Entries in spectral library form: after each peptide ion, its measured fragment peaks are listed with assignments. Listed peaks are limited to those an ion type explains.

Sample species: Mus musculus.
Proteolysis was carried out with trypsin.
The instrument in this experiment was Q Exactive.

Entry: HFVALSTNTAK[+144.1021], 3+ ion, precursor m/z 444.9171
1) 110.0710 [45] (imm H)
2) 120.0810 [8] (imm F)
3) 145.1090 [21] (whole tag)
4) 257.1400 [36] (a2)
5) 280.1700 [4] (y4-H2O++)
6) 285.1350 [57] (b2)
7) 291.2150 [100] (y1)
8) 318.1810 [8] (int(FVA))
9) 362.2520 [59] (y2)
10) 366.1920 [36] (b3-H2O)
11) 384.2030 [34] (b3)
12) 427.2470 [4] (a4)
13) 455.2400 [53] (b4)
14) 463.3000 [23] (y3)
15) 540.3300 [7] (a5)
16) 559.3310 [3] (y4-H2O)
17) 560.3150 [12] (y4-NH3)
18) 568.3250 [13] (b5)
19) 577.3430 [7] (y4)
20) 637.3460 [7] (b6-H2O)
21) 655.3560 [3] (b6)
P(correct): 99%

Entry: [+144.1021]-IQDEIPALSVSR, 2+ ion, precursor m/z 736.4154
1) 112.0870 [3] (imm R-NH3)
2) 141.1020 [4] (int(PA-CO))
3) 145.1080 [48] (whole tag)
4) 158.0930 [6] (y1-NH3)
5) 169.0970 [11] (int(PA))
6) 175.1190 [31] (y1)
7) 187.1080 [2] (int(SV))
8) 201.1230 [3] (int(LS))
9) 227.0660 [2] (int(DE-H2O))
10) 230.1980 [14] (a1)
11) 244.0930 [3] (int(QD))
12) 245.0770 [2] (int(DE))
13) 245.1240 [10] (y2-NH3)
14) 258.1930 [22] (b1)
15) 262.1510 [6] (y2)
16) 282.1810 [16] (int(IPA))
17) 344.1930 [2] (y3-NH3)
18) 355.1250 [2] (int(QDE-H2O))
19) 358.2570 [2] (a2)
20) 361.2190 [5] (y3)
21) 369.2130 [13] (int(PALS))
22) 373.1350 [9] (int(QDE))
23) 386.2520 [11] (b2)
24) 431.2240 [3] (y4-NH3)
25) 448.2510 [9] (y4)
26) 468.2820 [3] (int(PALSV))
27) 486.2190 [6] (int(QDEI))
28) 501.2790 [57] (b3)
29) 544.3090 [2] (y5-NH3)
30) 555.3160 [2] (int(PALSVS))
31) 561.3360 [5] (y5)
32) 602.3280 [11] (a4)
33) 613.2920 [2] (b4-NH3)
34) 630.3220 [66] (b4)
35) 632.3740 [7] (y6)
36) 711.4170 [7] (y7-H2O)
37) 712.4000 [16] (y7-NH3)
38) 715.4100 [5] (a5)
39) 727.4140 [2] (prec-H2O++)
40) 727.9070 [3] (prec-NH3++)
41) 729.4260 [100] (y7)
42) 743.4060 [26] (b5)
43) 824.4980 [3] (y8-H2O)
44) 825.4890 [2] (y8-NH3)
45) 842.5090 [35] (y8)
46) 911.4970 [5] (b7)
47) 953.5430 [9] (y9-H2O)
48) 971.5520 [50] (y9)
49) 1068.5699 [2] (y10-H2O)
50) 1069.5601 [3] (y10-NH3)
51) 1086.5790 [32] (y10)
52) 1196.6281 [15] (y11-H2O)
53) 1197.6150 [20] (y11-NH3)
54) 1214.6370 [46] (y11)
P(correct): 99%

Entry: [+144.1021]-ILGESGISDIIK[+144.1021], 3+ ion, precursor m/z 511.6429
1) 102.0550 [2] (imm E)
2) 143.1180 [4] (int(LG-CO))
3) 145.1080 [13] (whole tag)
4) 171.1130 [1] (int(LG))
5) 175.0710 [3] (int(SD-CO))
6) 183.1130 [1] (int(IS-H2O))
7) 199.1810 [4] (int(II-CO))
8) 201.1230 [11] (int(IS))
9) 203.0660 [6] (int(SD))
10) 227.1750 [1] (int(II))
11) 229.1180 [2] (int(DI))
12) 230.1980 [5] (a1)
13) 240.1350 [1] (int(SGI-H2O))
14) 258.1440 [2] (int(SGI))
15) 258.1930 [13] (b1)
16) 291.2150 [87] (y1)
17) 298.1400 [1] (int(ISD-H2O))
18) 316.1500 [5] (int(ISD))
19) 371.2770 [12] (b2)
20) 404.2990 [100] (y2)
21) 428.2990 [13] (b3)
22) 517.3830 [28] (y3)
23) 529.3460 [8] (a4)
24) 557.3420 [29] (b4)
25) 616.3790 [2] (a5)
26) 626.3630 [12] (b5-H2O)
27) 632.4100 [15] (y4)
28) 644.3750 [15] (b5)
29) 683.3850 [39] (b6-H2O)
30) 701.3940 [62] (b6)
31) 719.4420 [27] (y5)
32) 786.4860 [5] (a7)
33) 814.4790 [8] (b7)
34) 883.4980 [3] (b8-H2O)
35) 901.5110 [2] (b8)
36) 998.5290 [4] (b9-H2O)
37) 1016.5380 [16] (b9)
P(correct): 99%

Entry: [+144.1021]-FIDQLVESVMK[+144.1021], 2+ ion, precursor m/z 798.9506
1) 101.0710 [12] (imm Q)
2) 104.0530 [5] (imm M)
3) 120.0810 [68] (imm F)
4) 145.1080 [56] (whole tag)
5) 264.1820 [16] (a1)
6) 291.2150 [100] (y1)
7) 292.1770 [41] (b1)
8) 357.1760 [12] (int(IDQ))
9) 405.2610 [17] (b2)
10) 422.2550 [47] (y2)
11) 520.2890 [52] (b3)
12) 608.3580 [15] (y4)
13) 648.3480 [40] (b4)
14) 737.4000 [22] (y5)
15) 761.4320 [15] (b5)
16) 836.4690 [27] (y6)
17) 949.5520 [15] (y7)
P(correct): 99%